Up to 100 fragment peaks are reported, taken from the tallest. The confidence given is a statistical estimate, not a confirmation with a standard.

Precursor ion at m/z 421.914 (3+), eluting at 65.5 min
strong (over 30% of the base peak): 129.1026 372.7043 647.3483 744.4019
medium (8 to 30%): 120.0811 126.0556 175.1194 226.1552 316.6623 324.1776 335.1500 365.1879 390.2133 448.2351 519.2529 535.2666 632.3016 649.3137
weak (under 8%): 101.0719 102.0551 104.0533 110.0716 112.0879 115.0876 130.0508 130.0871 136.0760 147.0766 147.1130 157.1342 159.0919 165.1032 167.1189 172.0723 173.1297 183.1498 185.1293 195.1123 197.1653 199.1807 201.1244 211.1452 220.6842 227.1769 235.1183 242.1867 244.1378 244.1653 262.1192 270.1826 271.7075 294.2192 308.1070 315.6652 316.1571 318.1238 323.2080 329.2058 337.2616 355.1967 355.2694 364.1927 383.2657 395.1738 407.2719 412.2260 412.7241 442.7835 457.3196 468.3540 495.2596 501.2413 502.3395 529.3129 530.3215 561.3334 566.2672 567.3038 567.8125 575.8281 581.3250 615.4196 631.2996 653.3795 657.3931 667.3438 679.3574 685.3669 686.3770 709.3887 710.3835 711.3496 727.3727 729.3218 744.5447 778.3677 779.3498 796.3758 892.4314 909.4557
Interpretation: LKILFNSLC[Carbamidomethyl]R
ID confidence: very high, 99%
PTMs: carbamidomethylation on C9 | Elemental formula: C57H98N16O14S | Monoisotopic mass: 1262.7169 Da | Intensity explained: 22% | Bond coverage: 9 of 9 | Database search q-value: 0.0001 | Observed mass: 1262.720 Da
Ion assignments: 175.1194 y1; 335.1500 y2; 448.2351 y3; 535.2666 y4; 649.3137 y5; 796.3758 y6; 909.4557 y7; 575.8281 y9 2+; 242.1867 b2; 355.2694 b3; 468.3540 b4; 615.4196 b5; 318.1238 y2-NH3; 631.2996 y5-H2O; 316.1571 y5-H2O 2+; 778.3677 y6-H2O; 779.3498 y6-NH3; 892.4314 y7-NH3; 567.3038 y9-NH3 2+; 337.2616 b3-H2O; 502.3395 int(KILF); 112.0879 imm. R-NH3; 120.0811 imm. F

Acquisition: Bead-beating lysis in 5% SDS, S-Trap digestion with trypsin, 1 µg peptides on 75 cm PepMap C18 nanoLC, 140 min gradient, Orbitrap Exploris 480 DDA top-15. Sample conditions: material: tempeh; extract: SDS lysate, S-Trap tryptic peptides. Digest: trypsin. Run on Orbitrap Exploris 480, fragmented with HCD.